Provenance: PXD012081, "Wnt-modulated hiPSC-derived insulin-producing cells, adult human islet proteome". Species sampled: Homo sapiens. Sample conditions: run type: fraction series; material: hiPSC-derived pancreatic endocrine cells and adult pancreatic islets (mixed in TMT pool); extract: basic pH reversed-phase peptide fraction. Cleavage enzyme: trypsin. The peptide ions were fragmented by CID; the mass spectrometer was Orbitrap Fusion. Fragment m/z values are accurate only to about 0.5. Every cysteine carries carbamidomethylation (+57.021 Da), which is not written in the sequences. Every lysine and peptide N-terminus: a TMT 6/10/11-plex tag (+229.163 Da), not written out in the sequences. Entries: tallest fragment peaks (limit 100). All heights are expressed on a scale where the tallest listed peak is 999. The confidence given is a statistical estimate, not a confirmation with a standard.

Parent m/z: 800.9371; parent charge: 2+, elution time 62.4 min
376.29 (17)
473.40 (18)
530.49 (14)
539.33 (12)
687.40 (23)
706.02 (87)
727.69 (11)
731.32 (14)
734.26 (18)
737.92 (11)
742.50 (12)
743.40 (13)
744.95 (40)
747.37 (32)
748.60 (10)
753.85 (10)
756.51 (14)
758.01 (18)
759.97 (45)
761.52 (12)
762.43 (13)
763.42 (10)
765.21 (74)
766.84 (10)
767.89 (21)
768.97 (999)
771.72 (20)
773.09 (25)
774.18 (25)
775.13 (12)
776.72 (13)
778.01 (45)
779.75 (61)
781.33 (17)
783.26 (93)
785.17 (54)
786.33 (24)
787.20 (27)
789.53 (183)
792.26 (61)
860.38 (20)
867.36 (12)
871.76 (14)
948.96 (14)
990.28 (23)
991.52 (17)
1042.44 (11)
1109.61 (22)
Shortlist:
* M(ox)DIEQSLYK - probable, 90%
Precursor error: +0.8 ppm | Backbone bonds with an ion: 1 of 8 | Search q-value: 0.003 | From protein: SWI/SNF-related matrix-associated actin-dependent regulator of chromatin subfamily A member 1 (SMARCA1, P28370) | Location: 708-716 | Taxon: Homo sapiens | Observed mass: 1599.860 Da | Order not fixed by the main ion series: M1-D2, I3-K9
Peak assignments: 1109.61 (y7)